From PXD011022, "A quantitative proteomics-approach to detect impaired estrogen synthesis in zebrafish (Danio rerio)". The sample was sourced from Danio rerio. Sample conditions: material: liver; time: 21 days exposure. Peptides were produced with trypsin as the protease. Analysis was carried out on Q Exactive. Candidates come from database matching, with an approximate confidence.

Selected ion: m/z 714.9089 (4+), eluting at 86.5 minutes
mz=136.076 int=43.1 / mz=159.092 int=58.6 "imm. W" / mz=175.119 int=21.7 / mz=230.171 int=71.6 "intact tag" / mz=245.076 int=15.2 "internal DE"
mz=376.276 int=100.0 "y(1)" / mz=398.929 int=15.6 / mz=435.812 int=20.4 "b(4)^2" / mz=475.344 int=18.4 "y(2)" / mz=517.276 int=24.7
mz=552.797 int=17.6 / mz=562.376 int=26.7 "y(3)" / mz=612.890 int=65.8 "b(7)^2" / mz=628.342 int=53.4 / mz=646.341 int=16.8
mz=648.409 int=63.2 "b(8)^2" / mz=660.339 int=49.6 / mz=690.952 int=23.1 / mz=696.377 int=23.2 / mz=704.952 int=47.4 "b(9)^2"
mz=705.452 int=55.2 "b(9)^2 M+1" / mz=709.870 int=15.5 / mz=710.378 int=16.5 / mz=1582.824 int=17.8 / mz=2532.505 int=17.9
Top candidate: [TMT6plex]-LAVK[TMT6plex]PQEALWLDVDEESVK[TMT6plex] 0.90
Mods: a TMT 6/10/11-plex tag on the N-terminus, a TMT 6/10/11-plex tag on K4 and a TMT 6/10/11-plex tag on K19; Formula: C122[13C]12H217N26[15N]3O38; Monoisotopic mass: 2855.6253 Da; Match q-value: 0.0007; Observed mass: 2855.606 Da